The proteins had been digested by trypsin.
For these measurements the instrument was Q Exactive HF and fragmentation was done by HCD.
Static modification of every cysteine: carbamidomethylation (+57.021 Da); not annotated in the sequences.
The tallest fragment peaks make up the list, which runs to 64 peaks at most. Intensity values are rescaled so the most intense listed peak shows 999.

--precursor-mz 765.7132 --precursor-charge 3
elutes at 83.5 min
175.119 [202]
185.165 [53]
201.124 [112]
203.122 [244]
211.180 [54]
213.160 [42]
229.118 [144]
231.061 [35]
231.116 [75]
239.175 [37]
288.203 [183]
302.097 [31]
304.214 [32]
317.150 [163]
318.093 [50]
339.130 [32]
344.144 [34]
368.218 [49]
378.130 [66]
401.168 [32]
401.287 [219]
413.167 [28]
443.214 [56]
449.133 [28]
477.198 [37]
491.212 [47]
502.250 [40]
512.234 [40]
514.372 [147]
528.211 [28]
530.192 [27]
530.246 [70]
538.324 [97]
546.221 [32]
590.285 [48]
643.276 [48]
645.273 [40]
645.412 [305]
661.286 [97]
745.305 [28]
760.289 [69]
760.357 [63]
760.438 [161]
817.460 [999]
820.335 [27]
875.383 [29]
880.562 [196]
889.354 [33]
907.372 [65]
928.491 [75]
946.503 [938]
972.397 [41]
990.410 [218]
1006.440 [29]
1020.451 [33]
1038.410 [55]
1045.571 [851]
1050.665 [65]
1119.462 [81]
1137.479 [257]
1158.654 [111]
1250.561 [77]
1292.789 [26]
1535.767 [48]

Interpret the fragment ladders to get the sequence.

The precursor appears at m/z 765.7132 with charge 3+; its neutral mass is 2294.118 Da.

From the C-terminus, the y series, with water plus one proton (19.018) as its origin:
y1 175.119: +156.101 = R
y2 288.203: +113.084 = L/I
y3 401.287: +113.084 = L/I
y4 514.372: +113.085 = L/I
y5 645.412: +131.040 = M
y6 760.438: +115.026 = D
y7 817.460: +57.022 = G
y8 946.503: +129.043 = E
y9 1045.571: +99.068 = V
y10 1158.654: +113.083 = L/I
y? 1535.767: +377.113 = a gap that this step does not resolve
From the last y ion to the whole peptide (MH+): 759.36 = a gap that this step does not resolve

The b series is read from the N-terminus and starts from a proton (1.007):
b2 231.116: +230.109 = a gap that fits E + T, or M + V (order open)
b? 661.286: +430.170 = a gap that this step does not resolve
b? 760.357: +99.071 = V
b? 875.383: +115.026 = D
b? 990.410: +115.027 = D
b? 1137.479: +147.069 = F
b? 1250.561: +113.082 = L/I

These steps get as far as [230.109 Da][430.170 Da]VDDFLVEGDMLLLR, leaving the gaps open. Mass does not tell L from I, so L stands for either.

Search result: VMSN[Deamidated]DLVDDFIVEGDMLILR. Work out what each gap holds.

230.109: VM, 230.109 by calculation
430.170: SN[Deamidated]DL, 430.170 by calculation
Whole peptide: calculated 2294.117 Da, measured 2294.118.

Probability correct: 0.95
Assignments:
175.12,y1
288.20,y2
401.29,y3
514.37,y4
645.41,y5
760.44,y6
817.46,y7
946.50,y8
1045.57,y9
1158.65,y10
1535.77,y13
231.12,b2
661.29,b6
760.36,b7
875.38,b8
990.41,b9
1137.48,b10
1250.56,b11
928.49,y8-H2O
530.19,b5-H2O
643.28,b6-H2O
972.40,b9-H2O
1119.46,b10-H2O
203.12,a2
185.17,internal-LV-CO
201.12,internal-DL-CO
213.16,internal-LV
229.12,internal-DL
231.06,internal-N[Deamidated]D
302.10,internal-EGD
318.09,internal-SN[Deamidated]D
344.14,internal-N[Deamidated]DL
378.13,internal-DDF
401.17,internal-VEGD
443.21,internal-N[Deamidated]DLV
449.13,internal-MSN[Deamidated]D
477.20,internal-VDDF
491.21,internal-DDFI